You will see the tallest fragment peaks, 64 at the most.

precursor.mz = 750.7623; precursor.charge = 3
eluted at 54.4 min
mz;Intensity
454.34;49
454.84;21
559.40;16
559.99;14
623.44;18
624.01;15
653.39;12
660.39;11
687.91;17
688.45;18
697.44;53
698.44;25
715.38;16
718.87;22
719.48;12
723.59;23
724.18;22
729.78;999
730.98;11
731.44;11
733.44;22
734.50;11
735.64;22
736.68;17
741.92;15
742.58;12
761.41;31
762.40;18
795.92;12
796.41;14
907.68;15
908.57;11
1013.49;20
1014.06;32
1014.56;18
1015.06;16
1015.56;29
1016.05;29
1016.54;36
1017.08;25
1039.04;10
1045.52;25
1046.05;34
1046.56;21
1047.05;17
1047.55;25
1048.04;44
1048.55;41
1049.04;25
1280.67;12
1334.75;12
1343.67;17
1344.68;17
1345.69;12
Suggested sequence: (+304.21)-GLK(+304.21)PLQEDTPQLM(+15.99)R
Assignment confidence: 90%
Modified residues: a TMTpro tag on the N-terminus, a TMTpro tag on K3 and oxidation on M13 | Molecular formula: C86[13C]14H170N22[15N]4O29S | Calculated monoisotopic mass: 2249.2699 Da | Mass error: -2.1 ppm | Intensity explained: 5% | Bond coverage: 2 of 13 | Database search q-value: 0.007 | Protein's organism: Homo sapiens | Observed mass: 2249.265 Da
Interpreted peaks:
454.34 → b3++
761.41 → y6
762.40 → y6 13C

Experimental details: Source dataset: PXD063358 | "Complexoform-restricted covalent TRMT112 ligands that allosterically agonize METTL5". Source organism: Homo sapiens. Conditions of this sample: strain: Ramos; material: cells; extract: streptavidin enrichment of probe-labelled proteins (protein-directed ABPP); method: TMT multiplex, MS3, Orbitrap; multiplexed conditions: DMSO or competitors FWG-1A, FWG-1B, FWG-2A, FWG-2B (50 µM, 3 h) followed by alkyne probes FWG-3A, FWG-3B, FWG-4A, FWG-4B (10 µM, 1 h); fraction: 08. The digest was prepared with trypsin. Tandem mass spectra were obtained by CID. Fragment tolerance: 0.5 m/z.